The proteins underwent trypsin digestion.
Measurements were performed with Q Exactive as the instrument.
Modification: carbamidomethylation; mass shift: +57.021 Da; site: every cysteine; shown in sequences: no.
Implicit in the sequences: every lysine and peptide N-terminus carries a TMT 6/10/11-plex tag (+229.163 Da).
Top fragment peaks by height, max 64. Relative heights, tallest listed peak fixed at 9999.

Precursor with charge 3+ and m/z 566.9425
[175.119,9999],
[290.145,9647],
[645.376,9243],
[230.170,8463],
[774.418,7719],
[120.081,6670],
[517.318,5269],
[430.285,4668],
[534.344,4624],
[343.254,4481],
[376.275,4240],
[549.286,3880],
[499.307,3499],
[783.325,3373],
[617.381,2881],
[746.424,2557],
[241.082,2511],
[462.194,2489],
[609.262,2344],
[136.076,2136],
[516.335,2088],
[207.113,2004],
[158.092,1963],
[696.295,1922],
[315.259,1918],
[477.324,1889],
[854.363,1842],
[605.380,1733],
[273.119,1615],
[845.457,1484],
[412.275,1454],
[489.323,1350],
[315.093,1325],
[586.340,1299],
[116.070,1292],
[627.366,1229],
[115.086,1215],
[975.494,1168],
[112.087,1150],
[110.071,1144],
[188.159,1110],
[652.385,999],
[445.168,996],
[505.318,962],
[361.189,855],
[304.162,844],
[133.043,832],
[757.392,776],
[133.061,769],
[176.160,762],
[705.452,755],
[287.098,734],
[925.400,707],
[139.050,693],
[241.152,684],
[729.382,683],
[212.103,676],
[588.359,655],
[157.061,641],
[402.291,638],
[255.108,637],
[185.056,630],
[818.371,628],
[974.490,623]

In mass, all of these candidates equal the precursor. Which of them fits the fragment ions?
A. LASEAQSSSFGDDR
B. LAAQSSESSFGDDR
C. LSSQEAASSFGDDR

C. Looking at matched b and y ions, we get 7 for A, 7 for B and 14 for C.

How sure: 99%
Interpreted peaks:
y1	175.119
y2	290.145
y4	462.194
y5	609.262
y6	696.295
y7	783.325
y8	854.363
y9	925.400
b1	343.254
b2	430.285
b3	517.318
b4	645.376
b5	774.418
b6	845.457
y1-NH3	158.092
y2-NH3	273.119
y4-NH3	445.168
b2-H2O	412.275
b3-H2O	499.307
b4-H2O	627.366
b5-NH3	757.392
a1	315.259
a2	402.291
a3	489.323
a4	617.381
a5	746.424
immonium R-NH3	112.087
immonium F	120.081
intact tag	230.170